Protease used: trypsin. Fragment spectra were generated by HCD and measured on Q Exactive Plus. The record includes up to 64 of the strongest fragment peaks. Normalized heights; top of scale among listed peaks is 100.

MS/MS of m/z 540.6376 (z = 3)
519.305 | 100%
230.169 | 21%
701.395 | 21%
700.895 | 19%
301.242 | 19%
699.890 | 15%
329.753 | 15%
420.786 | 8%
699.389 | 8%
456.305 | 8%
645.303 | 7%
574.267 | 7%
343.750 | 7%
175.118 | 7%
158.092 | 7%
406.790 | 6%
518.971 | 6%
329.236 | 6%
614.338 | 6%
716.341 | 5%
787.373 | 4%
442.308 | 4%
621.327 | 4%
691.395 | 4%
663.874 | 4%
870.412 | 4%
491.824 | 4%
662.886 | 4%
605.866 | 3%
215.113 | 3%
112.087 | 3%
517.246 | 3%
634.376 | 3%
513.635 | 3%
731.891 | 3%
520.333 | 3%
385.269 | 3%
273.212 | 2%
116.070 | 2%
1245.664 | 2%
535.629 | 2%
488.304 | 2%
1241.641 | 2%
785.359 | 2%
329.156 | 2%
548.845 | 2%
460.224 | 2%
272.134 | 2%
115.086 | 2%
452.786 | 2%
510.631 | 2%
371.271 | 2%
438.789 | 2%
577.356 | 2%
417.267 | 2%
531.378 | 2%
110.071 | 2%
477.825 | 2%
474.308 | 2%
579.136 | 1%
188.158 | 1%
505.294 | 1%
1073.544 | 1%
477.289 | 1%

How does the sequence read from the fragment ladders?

A neutral mass of 1618.891 Da follows from the precursor at m/z 540.6376 with charge 3+.

y series, read from the C-terminus, starting from water plus a proton (19.018):
y1 175.118: +156.100 = R
y 460.224: +285.106 = a stretch that the mass alone does not identify
y 517.246: +57.022 = G
y 574.267: +57.021 = G
y 645.303: +71.036 = A
y 716.341: +71.038 = A
y 787.373: +71.032 = A
Gap between the last y ion and the whole peptide (MH+): 832.53 = a stretch that the mass alone does not identify

What the steps support is <832.53>AAAGG<285.106>R; they leave the rest open.

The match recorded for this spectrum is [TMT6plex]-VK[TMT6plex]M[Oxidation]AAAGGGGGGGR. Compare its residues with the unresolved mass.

- [TMT6plex]-VK[TMT6plex]M[Oxidation]: calculated 832.525, observed 832.53
- GGGGG: calculated 285.107, observed 285.106
Total: 1618.898 Da calculated, 1618.891 Da from the precursor.

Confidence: 99%
What each peak is:
* 112.087 = R-NH3 immonium
* 158.092 = y1-NH3
* 175.118 = y1
* 215.113 = y2-NH3
* 230.169 = whole tag
* 272.134 = y3-NH3
* 301.242 = a1
* 329.156 = y4-NH3
* 329.236 = b1
* 343.750 = b2++
* 417.267 = b3++
* 452.786 = b4++
* 460.224 = y6
* 488.304 = b5++
* 517.246 = y7
* 519.305 = precursor-CH4SO+++
* 574.267 = y8
* 645.303 = y9
* 716.341 = y10
* 787.373 = y11
* 870.412 = y12-CH4SO